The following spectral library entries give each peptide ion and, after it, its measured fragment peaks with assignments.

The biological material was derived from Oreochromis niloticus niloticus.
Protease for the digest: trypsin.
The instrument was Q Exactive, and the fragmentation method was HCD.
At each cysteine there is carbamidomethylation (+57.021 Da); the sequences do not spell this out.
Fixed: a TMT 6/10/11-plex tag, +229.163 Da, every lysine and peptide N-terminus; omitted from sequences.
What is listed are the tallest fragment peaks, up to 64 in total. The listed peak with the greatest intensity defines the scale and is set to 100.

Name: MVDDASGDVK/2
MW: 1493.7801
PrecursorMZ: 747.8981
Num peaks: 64
101.072 4
101.101 3
101.115 2
110.072 10
148.519 3
159.133 5
171.113 3
173.150 2
175.119 3
176.160 14
181.098 2
188.160 9
218.150 4
229.167 4
230.171 100 tag ion
248.181 5
252.135 3
264.135 3
282.145 3
317.220 2
333.216 16 a1
343.255 3
361.211 35 b1
376.277 40 y1
432.286 5 a2
457.298 3
460.281 14 b2
473.330 24
475.345 58 y2
544.367 3
575.308 32 b3
580.296 3
585.359 3
590.373 3 y3
593.319 2
631.400 2
647.392 9 y4
668.836 2
690.335 38 b4
699.401 8
703.351 3
718.432 5
734.427 8 y5
738.894 6 precursor-H2O 2+
761.372 8 b5
805.465 23 y6
812.486 4
848.401 5 b6
870.522 4
920.491 15 y7
926.529 4
1002.441 2 b8-H2O
1020.452 32 b8
1035.518 12 y8
1054.580 5
1088.613 2
1119.521 6 b9
1134.585 11 y9
1137.528 2
1155.630 4
1265.630 6
1318.658 5
1319.645 6
1336.665 55
Conf.: 99%

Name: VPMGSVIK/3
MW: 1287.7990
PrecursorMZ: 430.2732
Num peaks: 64
104.053 6 immonium M
110.071 52
112.112 7
120.081 56
124.076 7
136.076 15
141.102 6
149.045 4
155.081 6
159.091 4
159.113 7
166.086 4
167.055 15
168.055 4
169.052 4
169.133 5
173.149 4
175.119 10
175.156 6
176.160 8
178.647 4
186.152 3
188.159 5
197.129 5
198.123 4
201.106 4
211.180 4
213.649 9
225.043 4
230.170 85 tag ion
248.180 31
301.244 25 a1
315.259 3
317.202 14
329.238 76 b1
331.217 13
343.255 9
344.214 6
344.975 4
359.028 20
360.028 38
361.025 20
375.272 4
376.275 100 y1
386.260 17
400.230 6
402.292 11
433.296 8
447.314 2
473.326 7
487.308 2
489.360 60 y2
500.338 4
506.316 5
519.350 4
557.332 8 b3
559.337 5
588.428 5 y3
614.353 15 b4
615.401 3
673.390 8 a5
683.375 14 b5-H2O
701.385 16 b5
772.459 2
Conf.: 99%

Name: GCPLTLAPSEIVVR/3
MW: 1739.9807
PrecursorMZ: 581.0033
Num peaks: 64
101.072 9
102.056 9 immonium E
103.055 5
104.053 8
110.072 19
120.081 100
136.076 13
157.098 5
159.092 7
165.103 16
175.119 20 y1
183.113 61
185.093 6
215.140 6
229.119 63
230.171 40 tag ion
235.108 4
244.093 5
248.181 14
258.644 5
272.171 5
272.642 10
294.182 6
296.125 4 int PSE-H2O
314.135 8 int PSE
315.187 8
342.237 10
359.214 15
367.230 5
370.703 16
376.187 9
376.277 40
379.708 14
400.239 7 y7 2+
413.248 6
419.229 6 a2
427.220 5 int PSEI
433.298 4
444.303 5
447.224 46 b2
456.294 17
472.298 25
473.330 13
486.341 6 y4
489.362 6
543.336 24
586.414 7
587.305 4
600.356 5
615.385 5 y5
657.360 12 b4
671.393 13
687.460 5
699.429 6
702.416 13 y6
730.403 5
740.398 23 b5-H2O
745.432 5
758.409 18 b5
786.422 69
799.469 47 y7
870.505 10 y8
905.494 7
933.491 6
Conf.: 99%

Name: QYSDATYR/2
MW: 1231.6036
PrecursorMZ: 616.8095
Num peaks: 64
101.071 9 immonium Q
110.072 10
112.087 12 immonium R-NH3
115.087 9
116.071 13
136.076 80 immonium Y
155.082 10
158.093 21 y1-NH3
169.134 11
173.150 11
175.119 83 y1
176.160 6
186.153 8
188.160 10
206.093 16
223.145 12
226.119 5
230.171 100 tag ion
237.124 7
247.197 6
248.181 8
266.188 8
268.203 30
294.182 10
296.198 9
301.208 6
303.178 15
321.156 21 y2-NH3
330.234 16 a1
338.183 9 y2
344.214 8
351.722 6
358.229 33 b1
367.235 7
376.277 25
472.274 7
477.325 9
510.268 55 y4
521.293 10 b2
566.297 7
568.327 11
583.824 10
585.845 37
594.799 6
595.389 8
642.851 9
684.353 6
702.437 46
707.375 6
712.330 6 y6
723.353 51 b4
794.390 20 b5
846.436 8
875.392 13 y7
877.428 8 b6-H2O
895.438 18 b6
936.537 10
1013.557 6
1074.486 12
1075.486 13
1075.597 6
1076.490 16
1076.599 7
1077.495 34
Conf.: 99%

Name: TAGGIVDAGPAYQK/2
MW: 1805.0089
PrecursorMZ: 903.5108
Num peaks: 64
100.273 7
100.329 8
112.087 10
120.081 13
138.055 9
158.092 11
171.076 10
173.150 7
175.119 25
176.160 9
186.153 6
188.160 10
230.170 100 tag ion
242.113 9
248.180 27
287.192 14
303.223 7 a1
313.150 10
330.233 10
331.218 19 b1
376.275 25 y1
402.218 38
402.254 9 b2
459.276 9 b3
504.334 11 y2
516.261 15
516.299 13 b4
527.256 10
544.284 13
545.285 14
573.283 20
601.387 13 a5
616.318 7
629.382 17 b5
645.340 7
667.399 11 y3
728.453 10 b6
749.376 6
835.488 14 y5
843.478 37 b7
892.510 21 y6
893.450 8
893.947 26
894.436 16
914.515 11 b8
954.488 7
963.545 22 y7
971.536 12 b9
1060.544 6
1078.573 10 y8
1133.573 7
1134.577 9
1177.634 7 y9
1230.622 7
1231.636 18
1259.619 6
1260.631 7
1288.653 9
1401.686 8
1402.694 20
1646.793 16
1647.770 18
1648.772 24
1649.797 23
Conf.: 99%